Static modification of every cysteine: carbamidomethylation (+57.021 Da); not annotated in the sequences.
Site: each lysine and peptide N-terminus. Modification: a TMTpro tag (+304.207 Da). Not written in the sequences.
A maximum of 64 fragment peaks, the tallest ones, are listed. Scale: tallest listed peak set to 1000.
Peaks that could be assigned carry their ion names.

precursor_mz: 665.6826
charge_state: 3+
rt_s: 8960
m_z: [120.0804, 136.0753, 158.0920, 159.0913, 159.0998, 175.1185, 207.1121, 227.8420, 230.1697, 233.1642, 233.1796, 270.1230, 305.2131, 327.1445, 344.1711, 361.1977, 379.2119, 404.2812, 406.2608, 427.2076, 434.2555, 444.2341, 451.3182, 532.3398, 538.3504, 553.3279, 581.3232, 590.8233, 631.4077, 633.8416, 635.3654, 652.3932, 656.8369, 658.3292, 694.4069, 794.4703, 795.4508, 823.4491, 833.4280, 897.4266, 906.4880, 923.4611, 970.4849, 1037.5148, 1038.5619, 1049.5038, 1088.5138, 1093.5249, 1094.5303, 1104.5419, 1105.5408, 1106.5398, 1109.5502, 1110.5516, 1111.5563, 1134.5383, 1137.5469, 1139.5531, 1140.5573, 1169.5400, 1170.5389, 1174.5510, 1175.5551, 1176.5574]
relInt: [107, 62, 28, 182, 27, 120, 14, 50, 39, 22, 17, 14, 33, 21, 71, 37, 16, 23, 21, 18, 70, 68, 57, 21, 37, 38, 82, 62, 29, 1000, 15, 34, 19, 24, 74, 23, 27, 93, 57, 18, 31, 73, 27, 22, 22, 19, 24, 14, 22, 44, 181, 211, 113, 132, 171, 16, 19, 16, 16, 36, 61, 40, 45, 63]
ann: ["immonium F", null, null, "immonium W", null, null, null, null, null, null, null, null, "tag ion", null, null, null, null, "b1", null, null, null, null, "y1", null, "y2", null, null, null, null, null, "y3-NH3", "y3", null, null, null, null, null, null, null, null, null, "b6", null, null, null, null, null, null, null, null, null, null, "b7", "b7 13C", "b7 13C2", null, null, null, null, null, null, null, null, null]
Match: VSSTEDWSFNSK (confident)
Mods: only the fixed ones
Elemental formula: C76[13C]14H137N17[15N]4O29
Error: +0.9 ppm
Share of listed intensity explained: 23%
Bonds covered: 6 of 11
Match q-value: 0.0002
From protein: Beta-mannosidase (MANBA, O00462)
Position in protein: 569-580
Species: Homo sapiens
Measured neutral mass: 1994.026 Da
Apparently also in the isolation window: EFIEM(ox)WR (2+), giving y1 = 175.1185, y2 = 361.1977, b2 = 581.3232, b3 = 694.4069, b4 = 823.4491, y6 = 897.4266, b5 = 970.4849

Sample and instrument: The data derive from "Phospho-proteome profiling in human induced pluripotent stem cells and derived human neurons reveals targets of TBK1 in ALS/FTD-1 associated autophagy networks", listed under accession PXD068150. The analysed material came from Homo sapiens. The sample: method: TMTpro 18-plex, Orbitrap HCD MS2. The protein sample was treated with trypsin for digestion. The experiment used HCD for fragmentation.